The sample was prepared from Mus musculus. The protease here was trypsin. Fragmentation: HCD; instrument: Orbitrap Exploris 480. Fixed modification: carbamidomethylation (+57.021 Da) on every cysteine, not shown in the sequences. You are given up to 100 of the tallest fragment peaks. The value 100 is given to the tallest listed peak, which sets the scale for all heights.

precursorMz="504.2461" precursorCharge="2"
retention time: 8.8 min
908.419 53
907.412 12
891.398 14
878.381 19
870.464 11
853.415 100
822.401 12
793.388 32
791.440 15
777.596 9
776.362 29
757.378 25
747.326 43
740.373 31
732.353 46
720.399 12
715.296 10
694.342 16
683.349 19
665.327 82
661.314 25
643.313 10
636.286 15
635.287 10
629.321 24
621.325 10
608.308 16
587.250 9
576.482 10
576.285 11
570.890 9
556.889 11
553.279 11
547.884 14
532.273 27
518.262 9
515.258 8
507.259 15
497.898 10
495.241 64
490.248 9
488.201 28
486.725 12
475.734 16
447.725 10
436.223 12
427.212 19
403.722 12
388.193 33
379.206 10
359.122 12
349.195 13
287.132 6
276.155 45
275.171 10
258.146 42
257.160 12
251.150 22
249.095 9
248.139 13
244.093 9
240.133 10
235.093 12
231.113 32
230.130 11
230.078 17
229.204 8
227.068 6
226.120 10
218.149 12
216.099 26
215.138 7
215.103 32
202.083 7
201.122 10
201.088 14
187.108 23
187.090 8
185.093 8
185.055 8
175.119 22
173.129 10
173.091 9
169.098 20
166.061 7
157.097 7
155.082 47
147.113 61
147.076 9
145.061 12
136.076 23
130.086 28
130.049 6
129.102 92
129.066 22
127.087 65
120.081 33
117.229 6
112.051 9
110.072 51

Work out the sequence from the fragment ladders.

Taking the precursor at m/z 504.2461 with its charge of 2+, we get a neutral mass of 1006.478 Da.

y series, C-terminal residue first, counted from water plus a proton (19.018):
y1 147.113: +128.095 = K
y2 218.149: +71.036 = A
y3 349.195: +131.046 = M
y4 436.223: +87.028 = S
y5 507.259: +71.036 = A
y6 608.308: +101.049 = T
y7 665.327: +57.019 = G
y8 793.388: +128.061 = Q
y9 908.419: +115.031 = D
What is left from the last y ion to MH+: 99.07 = V

The match is VDQGTASMAK (calculated mass 1006.475 Da).

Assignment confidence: high, 99%
Annotation:
| m/z | ion |
|---|---|
| 129.102 | y1-H2O |
| 130.086 | y1-NH3 |
| 147.113 | y1 |
| 187.108 | a2 |
| 201.122 | y2-NH3 |
| 215.103 | b2 |
| 218.149 | y2 |
| 349.195 | y3 |
| 388.193 | y8-H2O^2 |
| 436.223 | y4 |
| 495.241 | parent-H2O^2 |
| 507.259 | y5 |
| 608.308 | y6 |
| 665.327 | y7 |
| 776.362 | y8-NH3 |
| 793.388 | y8 |
| 908.419 | y9 |